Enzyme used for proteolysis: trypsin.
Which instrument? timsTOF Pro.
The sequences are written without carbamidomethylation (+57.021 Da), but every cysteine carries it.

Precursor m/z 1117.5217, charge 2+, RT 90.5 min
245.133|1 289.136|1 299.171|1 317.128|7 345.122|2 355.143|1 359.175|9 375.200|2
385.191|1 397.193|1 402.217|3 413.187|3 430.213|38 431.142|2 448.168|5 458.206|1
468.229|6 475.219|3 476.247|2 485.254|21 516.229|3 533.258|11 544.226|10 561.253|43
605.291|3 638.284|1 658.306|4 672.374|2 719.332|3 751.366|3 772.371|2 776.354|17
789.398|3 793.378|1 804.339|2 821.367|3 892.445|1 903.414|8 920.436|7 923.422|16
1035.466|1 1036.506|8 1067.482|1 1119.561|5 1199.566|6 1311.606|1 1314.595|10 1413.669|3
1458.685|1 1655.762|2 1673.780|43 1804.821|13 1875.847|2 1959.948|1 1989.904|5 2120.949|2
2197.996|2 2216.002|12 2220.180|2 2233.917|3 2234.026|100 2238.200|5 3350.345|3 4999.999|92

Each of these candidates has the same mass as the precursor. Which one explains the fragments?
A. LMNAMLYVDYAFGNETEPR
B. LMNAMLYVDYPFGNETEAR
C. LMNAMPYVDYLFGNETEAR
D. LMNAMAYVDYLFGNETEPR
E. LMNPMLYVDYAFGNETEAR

Answer: C (LMNAMPYVDYLFGNETEAR). Matched ions (b and y): 9 for A, 17 for B, 25 for C, 9 for D and 13 for E.

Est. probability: 99%
Annotation:
2234.026: parent+
561.253: b5+
1673.780: y14+
430.213: b4+
776.354: y7+
923.422: y8+
1804.821: y15+
533.258: a5+
1314.595: y11+
544.226: b5-NH3+
359.175: b3+
1036.506: y9+
903.414: b8-NH3+
920.436: b8+
317.128: int. MNA
1199.566: y10+
1989.904: y17+
448.168: int. MNAM
658.306: b6+
475.219: int. PYVD
402.217: a4+
719.332: y6+
1413.669: y12+
821.367: b7+
751.366: int. PYVDYL
605.291: y5+
413.187: b4-NH3+
476.247: y4+
1875.847: y16+
804.339: b7-NH3+
1655.762: y14-H2O+
2120.949: y18+
375.200: y3+
1311.606: b11+
638.284: int. PYVDY
1458.685: b12+
892.445: a8+
245.133: b2+
1035.466: b9+
793.378: a7+